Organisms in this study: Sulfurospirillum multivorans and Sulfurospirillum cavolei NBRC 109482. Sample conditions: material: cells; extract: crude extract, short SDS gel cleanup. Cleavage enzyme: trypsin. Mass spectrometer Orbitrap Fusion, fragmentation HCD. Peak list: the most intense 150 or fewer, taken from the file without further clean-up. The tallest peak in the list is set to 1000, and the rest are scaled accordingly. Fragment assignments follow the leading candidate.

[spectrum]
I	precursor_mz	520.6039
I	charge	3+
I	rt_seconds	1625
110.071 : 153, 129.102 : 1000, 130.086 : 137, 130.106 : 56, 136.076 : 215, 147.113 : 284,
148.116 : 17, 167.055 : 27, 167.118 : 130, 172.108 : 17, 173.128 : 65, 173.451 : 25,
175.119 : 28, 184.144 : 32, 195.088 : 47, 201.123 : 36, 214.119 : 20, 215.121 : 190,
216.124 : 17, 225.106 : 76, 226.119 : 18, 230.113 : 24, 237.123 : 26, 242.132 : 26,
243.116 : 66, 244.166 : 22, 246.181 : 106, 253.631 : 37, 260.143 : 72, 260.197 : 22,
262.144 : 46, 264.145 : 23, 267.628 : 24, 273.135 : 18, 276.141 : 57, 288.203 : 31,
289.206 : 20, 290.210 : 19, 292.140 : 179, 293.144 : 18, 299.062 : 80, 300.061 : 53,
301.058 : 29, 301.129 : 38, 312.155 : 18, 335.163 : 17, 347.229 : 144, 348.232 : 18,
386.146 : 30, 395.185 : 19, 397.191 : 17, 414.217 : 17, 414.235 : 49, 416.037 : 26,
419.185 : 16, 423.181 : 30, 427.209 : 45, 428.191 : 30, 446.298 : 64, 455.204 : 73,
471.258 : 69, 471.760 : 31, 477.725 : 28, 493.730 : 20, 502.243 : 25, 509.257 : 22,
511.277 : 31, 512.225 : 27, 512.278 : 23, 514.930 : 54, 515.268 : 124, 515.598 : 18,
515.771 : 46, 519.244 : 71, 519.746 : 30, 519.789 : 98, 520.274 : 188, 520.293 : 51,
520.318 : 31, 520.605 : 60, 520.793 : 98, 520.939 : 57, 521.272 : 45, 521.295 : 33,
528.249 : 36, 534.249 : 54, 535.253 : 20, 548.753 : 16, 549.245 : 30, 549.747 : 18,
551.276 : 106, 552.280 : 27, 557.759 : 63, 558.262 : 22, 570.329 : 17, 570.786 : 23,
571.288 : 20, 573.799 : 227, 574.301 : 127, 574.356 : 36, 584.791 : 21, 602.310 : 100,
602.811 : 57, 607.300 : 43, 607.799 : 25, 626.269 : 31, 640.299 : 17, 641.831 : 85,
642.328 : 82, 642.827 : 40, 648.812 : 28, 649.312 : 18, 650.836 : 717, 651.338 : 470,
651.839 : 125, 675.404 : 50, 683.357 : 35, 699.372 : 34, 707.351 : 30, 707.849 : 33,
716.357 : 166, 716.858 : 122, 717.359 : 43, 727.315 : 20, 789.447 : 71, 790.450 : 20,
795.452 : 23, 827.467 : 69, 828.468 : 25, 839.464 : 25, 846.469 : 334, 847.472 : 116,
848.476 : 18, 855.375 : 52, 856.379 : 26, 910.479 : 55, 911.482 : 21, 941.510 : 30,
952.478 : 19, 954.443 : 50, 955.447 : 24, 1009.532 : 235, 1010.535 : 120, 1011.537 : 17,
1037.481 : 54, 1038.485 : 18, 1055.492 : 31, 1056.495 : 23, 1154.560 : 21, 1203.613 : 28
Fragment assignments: y_1 +K = 147.113, y_2 +V = 246.181, y_3 +T = 347.229, y_4 +V = 446.298, y_5 +Q = 574.356, y_6 +T = 675.404, y_7 +N = 789.447, y_8 +G = 846.469, y_9 +Y = 1009.532, y_10++ +H = 573.799, y_11 +G = 1203.613, y_11++ = 602.310, y_12++ +P = 650.836, y_13++ +M = 716.357, b_2 +KM = 260.143, b_4 +PG = 414.217, b_5 +H = 551.276, b_5++ = 276.141, b_9++ = 493.730, b_10++ +Q = 557.759, b_13++ +VTV = 707.351, y_1-H2O = 129.102, y_1-NH3 = 130.086, y_12-H2O++ = 641.831, y_13-NH3++ = 707.849, b_2-H2O = 242.132, b_2-NH3 = 243.116, b_4-NH3 = 397.191, b_5-NH3 = 534.249, b_5-NH3++ = 267.628, b_10-H2O++ = 548.753, b_10-NH3++ = 549.245, b_12-H2O++ = 648.812, precursor-NH3+++ = 514.930, precursor+++ = 520.605, int(VT-CO) = 173.128, int(GH) = 195.088, int(VT) = 201.123, int(TQ) = 230.113, int(HY-CO) = 273.135, int(PGH) = 292.140, int(HY) = 301.129, int(MPGH) = 423.181, int(PGHY) = 455.204, int(PGHYG) = 512.225, int(PGHYGN) = 626.269, immonium H = 110.071, immonium Y = 136.076, y_1-H2O 13C = 130.106, y_1 13C = 148.116, int(PGH) 13C = 293.144, y_3 13C = 348.232, precursor+++ 13C = 520.939, precursor+++ 13C2 = 521.272, b_5-NH3 13C = 535.253, b_10-NH3++ 13C = 549.747, b_5 13C = 552.280, b_10++ 13C = 558.262, y_10++ 13C = 574.301, y_11++ 13C = 602.811, y_12-H2O++ 13C = 642.328, y_12-H2O++ 13C2 = 642.827, b_12-H2O++ 13C = 649.312, y_12++ 13C = 651.338, y_12++ 13C2 = 651.839, y_13++ 13C = 716.858, y_13++ 13C2 = 717.359, y_7 13C = 790.450, y_8 13C = 847.472, y_8 13C2 = 848.476, y_9 13C = 1010.535, y_9 13C2 = 1011.537
Rank 1: KMPGHYGNTQVTVK (very high)
Elemental formula: C68H110N20O20S | Calculated monoisotopic mass: 1558.7926 Da | Intensity explained: 70% | Bonds covered: 13 of 13 | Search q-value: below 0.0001 | Source protein: 50S ribosomal protein L3 (SMUL_2703, A0AA86ANU7) | Location: 146-159 | Species: Sulfurospirillum multivorans | Measured neutral mass: 1558.790 Da
Probably mixed in: VNKEYFLK, 2+, precursor 520.79. Ions: b_2 = 214.119, y_2 = 260.197, b_4 = 471.258, y_4 = 570.329, y_5 = 699.372, y_6 = 827.467, y_7 = 941.510